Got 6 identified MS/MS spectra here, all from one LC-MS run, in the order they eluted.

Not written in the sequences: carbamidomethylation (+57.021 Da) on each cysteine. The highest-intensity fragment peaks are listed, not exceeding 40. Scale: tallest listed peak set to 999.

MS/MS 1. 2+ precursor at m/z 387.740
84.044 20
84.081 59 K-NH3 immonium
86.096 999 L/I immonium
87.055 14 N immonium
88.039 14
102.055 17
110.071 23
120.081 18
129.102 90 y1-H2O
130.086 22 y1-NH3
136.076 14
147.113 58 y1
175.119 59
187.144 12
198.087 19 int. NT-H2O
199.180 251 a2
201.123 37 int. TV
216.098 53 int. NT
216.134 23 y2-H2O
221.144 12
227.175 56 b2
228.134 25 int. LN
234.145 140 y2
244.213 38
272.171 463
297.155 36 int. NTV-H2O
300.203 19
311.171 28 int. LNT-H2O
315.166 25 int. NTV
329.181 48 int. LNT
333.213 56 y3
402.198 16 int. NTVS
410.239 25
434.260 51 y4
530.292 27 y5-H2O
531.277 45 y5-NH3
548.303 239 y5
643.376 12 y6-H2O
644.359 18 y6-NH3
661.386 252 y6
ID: ILNTVSK
Confidence in the match: 99%

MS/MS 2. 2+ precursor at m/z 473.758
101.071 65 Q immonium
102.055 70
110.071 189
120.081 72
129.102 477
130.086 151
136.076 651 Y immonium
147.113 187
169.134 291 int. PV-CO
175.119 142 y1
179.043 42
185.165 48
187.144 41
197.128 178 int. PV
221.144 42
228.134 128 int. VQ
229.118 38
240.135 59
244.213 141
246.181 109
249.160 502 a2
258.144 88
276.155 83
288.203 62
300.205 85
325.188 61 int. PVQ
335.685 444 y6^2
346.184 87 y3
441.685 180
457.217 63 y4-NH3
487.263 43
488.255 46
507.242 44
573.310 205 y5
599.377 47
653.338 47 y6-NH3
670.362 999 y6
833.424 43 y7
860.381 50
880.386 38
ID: IYPVQGNR
Confidence in the match: 99%

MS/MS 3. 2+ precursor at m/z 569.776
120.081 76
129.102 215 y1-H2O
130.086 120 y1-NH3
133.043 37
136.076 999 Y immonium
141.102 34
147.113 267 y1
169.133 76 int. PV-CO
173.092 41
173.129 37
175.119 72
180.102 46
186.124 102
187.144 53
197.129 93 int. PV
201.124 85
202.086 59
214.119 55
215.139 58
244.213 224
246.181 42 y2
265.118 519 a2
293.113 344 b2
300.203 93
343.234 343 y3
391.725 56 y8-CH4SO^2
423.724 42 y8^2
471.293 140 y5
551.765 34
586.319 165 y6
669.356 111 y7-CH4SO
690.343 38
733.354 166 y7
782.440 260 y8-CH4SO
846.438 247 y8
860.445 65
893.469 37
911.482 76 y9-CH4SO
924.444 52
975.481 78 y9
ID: YELM(+15.99)DGAPVK
Confidence in the match: 99%

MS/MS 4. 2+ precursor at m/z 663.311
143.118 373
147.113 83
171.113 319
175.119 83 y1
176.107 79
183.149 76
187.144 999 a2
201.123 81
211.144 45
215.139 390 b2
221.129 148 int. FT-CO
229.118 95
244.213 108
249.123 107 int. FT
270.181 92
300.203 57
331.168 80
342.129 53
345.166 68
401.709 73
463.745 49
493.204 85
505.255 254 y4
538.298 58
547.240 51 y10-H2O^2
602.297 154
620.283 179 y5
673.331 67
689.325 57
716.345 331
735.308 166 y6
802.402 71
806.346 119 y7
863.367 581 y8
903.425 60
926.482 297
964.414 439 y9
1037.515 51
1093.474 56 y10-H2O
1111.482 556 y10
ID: TIFTGADDGCIR
Confidence in the match: 99%

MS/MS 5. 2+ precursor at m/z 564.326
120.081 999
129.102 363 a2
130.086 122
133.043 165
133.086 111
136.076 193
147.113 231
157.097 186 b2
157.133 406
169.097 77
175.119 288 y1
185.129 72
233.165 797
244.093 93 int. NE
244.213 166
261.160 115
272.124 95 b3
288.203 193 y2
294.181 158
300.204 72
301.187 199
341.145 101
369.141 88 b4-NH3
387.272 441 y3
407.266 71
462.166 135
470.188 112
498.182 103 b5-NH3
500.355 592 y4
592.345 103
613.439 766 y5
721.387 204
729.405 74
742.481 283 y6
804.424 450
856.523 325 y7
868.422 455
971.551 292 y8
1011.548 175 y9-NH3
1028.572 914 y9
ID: VGDNELIVLR
Confidence in the match: 99%
Another precursor seems to contribute: FIM(+15.99)ENALFK (2+), giving 147.113 [y1]; 261.160 [b2]; 294.181 [y2]; 407.266 [y3]; 592.345 [y5]; 721.387 [y6]; 868.422 [y7]

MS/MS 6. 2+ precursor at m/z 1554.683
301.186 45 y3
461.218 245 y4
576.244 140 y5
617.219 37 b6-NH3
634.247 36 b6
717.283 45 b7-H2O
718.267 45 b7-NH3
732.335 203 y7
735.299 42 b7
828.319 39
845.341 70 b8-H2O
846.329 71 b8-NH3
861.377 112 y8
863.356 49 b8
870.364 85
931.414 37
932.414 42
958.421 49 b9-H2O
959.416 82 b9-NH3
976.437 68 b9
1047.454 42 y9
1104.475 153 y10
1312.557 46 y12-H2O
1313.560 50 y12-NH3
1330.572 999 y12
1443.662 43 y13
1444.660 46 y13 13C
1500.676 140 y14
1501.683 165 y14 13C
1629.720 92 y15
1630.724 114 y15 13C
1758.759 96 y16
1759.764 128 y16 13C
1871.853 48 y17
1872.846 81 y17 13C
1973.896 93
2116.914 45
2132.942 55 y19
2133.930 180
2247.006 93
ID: FGEDANTQICTLEEGIPEGWEGVDCGPK
Confidence in the match: 99%

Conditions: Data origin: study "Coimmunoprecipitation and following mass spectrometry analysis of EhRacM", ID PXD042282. organism=Entamoeba histolytica HM-1:IMSS. Recorded for this sample: strain: HM-1:IMSS; material: trophozoites; genotype: HA-EhRacM overexpression; treatment: DSP crosslinking; medium: BIS medium; extract: anti-HA co-immunoprecipitation eluate. Proteolysis: trypsin. Source instrument: Orbitrap Fusion Lumos.